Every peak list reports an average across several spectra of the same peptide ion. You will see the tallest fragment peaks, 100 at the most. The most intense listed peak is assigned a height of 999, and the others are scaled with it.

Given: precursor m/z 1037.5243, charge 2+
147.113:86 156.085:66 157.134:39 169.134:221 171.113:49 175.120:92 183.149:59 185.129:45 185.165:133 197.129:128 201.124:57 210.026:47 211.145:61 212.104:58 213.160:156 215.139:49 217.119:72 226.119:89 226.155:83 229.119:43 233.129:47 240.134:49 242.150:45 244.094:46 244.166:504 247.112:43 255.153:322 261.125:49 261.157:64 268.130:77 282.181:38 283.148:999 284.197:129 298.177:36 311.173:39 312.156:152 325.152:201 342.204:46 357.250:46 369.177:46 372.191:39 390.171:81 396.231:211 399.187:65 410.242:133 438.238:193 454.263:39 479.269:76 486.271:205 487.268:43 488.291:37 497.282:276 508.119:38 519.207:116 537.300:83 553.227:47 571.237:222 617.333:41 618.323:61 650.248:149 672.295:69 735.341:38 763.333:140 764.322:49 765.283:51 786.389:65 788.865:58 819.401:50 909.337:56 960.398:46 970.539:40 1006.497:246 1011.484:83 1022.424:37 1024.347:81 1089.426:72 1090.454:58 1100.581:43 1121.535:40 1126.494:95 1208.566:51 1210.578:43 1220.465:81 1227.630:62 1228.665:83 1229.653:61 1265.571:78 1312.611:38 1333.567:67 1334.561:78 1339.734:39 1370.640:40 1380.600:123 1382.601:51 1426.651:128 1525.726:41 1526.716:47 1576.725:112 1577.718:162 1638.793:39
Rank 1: [+71.0371]-LVITPVDGSDPYEEMIPK
How sure: very high, 99%
Could also be: none in contention
Theoretical neutral mass: 2073.0340 Da
Intensity explained: 19%
Cleavages seen: 11 of 17
Source protein: DNA-directed RNA polymerase subunit beta' (rpoC, P0A8T7)
Protein's organism: Escherichia coli
Order not fixed by the main ion series: I3-T4, P5-V6, G8-D10, P11-E13
Fragment matches: 147.11 [y1], 244.17 [y2], 357.25 [y3], 488.29 [y4], 617.33 [y5], 1006.50 [y8], 1265.57 [y11], 1380.60 [y12], 1576.73 [y14], 788.87 [y14^2], 185.13 [b1], 284.20 [b2], 226.16 [y2-H2O], 157.13 [a1], 1577.72 [y14 M+1]

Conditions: Sample origin: Escherichia coli. Fragmentation by HCD.